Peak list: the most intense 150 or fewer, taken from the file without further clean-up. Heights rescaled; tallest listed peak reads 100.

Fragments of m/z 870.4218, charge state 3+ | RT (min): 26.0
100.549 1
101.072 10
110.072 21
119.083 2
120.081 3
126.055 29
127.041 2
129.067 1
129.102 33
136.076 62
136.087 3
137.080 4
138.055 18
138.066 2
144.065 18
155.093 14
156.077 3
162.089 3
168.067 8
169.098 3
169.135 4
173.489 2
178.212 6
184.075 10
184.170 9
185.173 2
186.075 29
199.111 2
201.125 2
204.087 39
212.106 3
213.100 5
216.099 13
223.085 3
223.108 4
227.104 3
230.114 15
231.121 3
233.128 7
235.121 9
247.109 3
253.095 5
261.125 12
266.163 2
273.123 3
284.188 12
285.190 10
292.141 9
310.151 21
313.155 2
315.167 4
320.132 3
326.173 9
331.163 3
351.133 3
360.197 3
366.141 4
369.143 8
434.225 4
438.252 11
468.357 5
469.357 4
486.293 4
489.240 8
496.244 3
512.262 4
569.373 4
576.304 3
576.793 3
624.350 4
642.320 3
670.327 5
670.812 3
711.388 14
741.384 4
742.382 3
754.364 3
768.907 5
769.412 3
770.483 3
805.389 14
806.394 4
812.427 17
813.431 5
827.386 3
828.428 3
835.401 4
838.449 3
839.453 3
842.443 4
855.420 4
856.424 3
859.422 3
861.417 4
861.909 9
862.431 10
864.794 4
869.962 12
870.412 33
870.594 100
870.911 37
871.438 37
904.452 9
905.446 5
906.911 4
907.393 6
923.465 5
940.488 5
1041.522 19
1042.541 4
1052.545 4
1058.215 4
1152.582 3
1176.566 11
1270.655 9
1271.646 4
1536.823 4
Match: YPVETSQVSGQYTQTQTSSVKPHG, 0.99
Error: +1.2 ppm
Matched intensity: 32%
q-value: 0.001
Protein: Protein lingerer-like (LOC103519259, A0A1S3DJZ2)
Protein positions: 255-278
Precursor neutral mass: 2608.244 Da
Peak identities: 136.076 is Imm-Y, 310.151 is y3, 110.072 is Imm-H, 1041.522 is y10, 812.427 is y8, 711.388 is y7, 805.389 is b7, 261.125 is b2, 438.252 is y4, 1176.566 is b11, 101.072 is Imm-Q, 904.452 is b8, 292.141 is y3-H2O, 326.173 is internal PVE, 1270.655 is y12, 489.240 is b4, 233.128 is a2, 940.488 is y9, 923.465 is y9-NH3, 813.431 is y8 iso1, 213.100 is y2, 624.350 is y6, 315.167 is internal SQV, 806.394 is b7 iso1, 512.262 is y10-H2O 2+, 137.080 is Imm-Y iso1, 273.123 is internal SGQ, 576.304 is y11-H2O 2+, 642.320 is internal PVETSQ, 1152.582 is y11-NH3, 331.163 is internal TQT, 360.197 is b3, 576.793 is y11-NH3 2+, 313.155 is internal TQT-H2O

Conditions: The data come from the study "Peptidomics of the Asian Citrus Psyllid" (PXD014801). Source organism: Diaphorina citri. Proteolytic digestion was not part of the sample preparation. Analysis was carried out on Orbitrap Fusion Lumos.